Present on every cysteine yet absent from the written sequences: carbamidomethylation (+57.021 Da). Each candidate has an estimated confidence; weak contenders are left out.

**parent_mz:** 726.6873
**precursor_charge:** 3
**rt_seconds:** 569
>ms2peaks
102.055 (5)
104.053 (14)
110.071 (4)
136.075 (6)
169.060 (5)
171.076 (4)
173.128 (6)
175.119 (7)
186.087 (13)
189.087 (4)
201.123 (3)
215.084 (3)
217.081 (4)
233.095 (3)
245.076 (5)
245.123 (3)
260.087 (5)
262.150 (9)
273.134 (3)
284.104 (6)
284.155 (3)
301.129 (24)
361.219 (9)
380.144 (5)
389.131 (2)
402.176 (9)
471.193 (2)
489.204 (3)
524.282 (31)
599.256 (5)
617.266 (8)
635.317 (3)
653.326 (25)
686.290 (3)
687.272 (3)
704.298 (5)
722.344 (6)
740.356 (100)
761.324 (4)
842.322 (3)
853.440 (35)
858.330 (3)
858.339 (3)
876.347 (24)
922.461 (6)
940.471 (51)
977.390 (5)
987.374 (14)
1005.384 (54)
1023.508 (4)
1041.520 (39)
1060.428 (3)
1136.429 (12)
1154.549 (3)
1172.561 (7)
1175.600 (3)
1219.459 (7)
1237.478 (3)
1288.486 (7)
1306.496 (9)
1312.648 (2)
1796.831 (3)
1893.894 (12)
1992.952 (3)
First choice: GQVPSSFYHGANQELDLSTK
Estimated confidence: strong, 90%
Mods: none
Chemical formula: C95H144N26O33
Calculated monoisotopic mass: 2177.0389 Da
Error: +0.5 ppm
Intensity explained: 8%
Neutral mass: 2177.040 Da
Residues the ladder does not order: G1-Q2, S5-Y8, G10-K20
Explained peaks:
ion	m/z
Imm-E	102.055
Imm-H	110.071
Imm-Y	136.075
b2-NH3	169.060
b2	186.087
y11	1175.600
y12	1312.648
y16	1796.831
y17	1893.894
y18	1992.952

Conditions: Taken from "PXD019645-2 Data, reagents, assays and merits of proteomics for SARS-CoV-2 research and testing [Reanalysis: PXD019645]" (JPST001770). Proteolytic enzyme: trypsin. Which instrument? Orbitrap Fusion Lumos.